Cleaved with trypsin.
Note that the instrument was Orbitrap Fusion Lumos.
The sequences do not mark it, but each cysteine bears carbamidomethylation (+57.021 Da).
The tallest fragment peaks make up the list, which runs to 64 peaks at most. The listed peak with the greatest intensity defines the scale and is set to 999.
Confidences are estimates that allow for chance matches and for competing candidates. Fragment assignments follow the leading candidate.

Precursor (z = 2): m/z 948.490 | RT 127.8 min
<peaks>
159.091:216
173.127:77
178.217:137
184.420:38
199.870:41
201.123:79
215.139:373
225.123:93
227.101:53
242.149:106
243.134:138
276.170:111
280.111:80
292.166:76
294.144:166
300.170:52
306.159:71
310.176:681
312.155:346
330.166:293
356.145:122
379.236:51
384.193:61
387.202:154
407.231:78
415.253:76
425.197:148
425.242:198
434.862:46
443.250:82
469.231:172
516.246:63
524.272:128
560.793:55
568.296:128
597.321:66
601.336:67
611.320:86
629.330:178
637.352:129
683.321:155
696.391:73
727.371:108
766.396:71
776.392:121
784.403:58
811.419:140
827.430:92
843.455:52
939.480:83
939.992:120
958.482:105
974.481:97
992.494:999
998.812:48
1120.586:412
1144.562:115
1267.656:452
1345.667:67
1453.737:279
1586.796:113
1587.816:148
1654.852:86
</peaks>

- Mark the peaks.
  * 310.176 = y2 +YK
* 524.272 = y4 +VD
* 637.352 = y5 +L
* 766.396 = y6 +E
* 992.494 = y8 +PE
* 1120.586 = y9 +K
* 560.793 = y9^2
* 1267.656 = y10 +F
* 1453.737 = y11 +W
* 727.371 = y11^2
* 827.430 = y13^2 +SL
* 243.134 = b2 +EI
* 330.166 = b3 +S
* 443.250 = b4 +L
* 629.330 = b5 +W
* 776.392 = b6 +F
* 1586.796 = b13
* 292.166 = y2-H2O
* 974.481 = y8-H2O
* 225.123 = b2-H2O
* 312.155 = b3-H2O
* 425.242 = b4-H2O
* 611.320 = b5-H2O
* 215.139 = a2
* 415.253 = a4
* 601.336 = a5
* 939.480 = parent-H2O^2
* 173.127 = IS-CO internal
* 201.123 = IS internal
* 227.101 = PE internal
* 276.170 = FK internal
* 300.170 = LW internal
* 356.145 = PEE internal
* 387.202 = SLW internal
* 469.231 = PEEL internal
* 568.296 = PEELV internal
* 683.321 = PEELVD internal
* 159.091 = W immonium

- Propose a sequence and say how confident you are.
  EISLWFKPEELVDYK (prob. 99%)

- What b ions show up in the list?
  b2, b3, b4, b5, b6 and b13.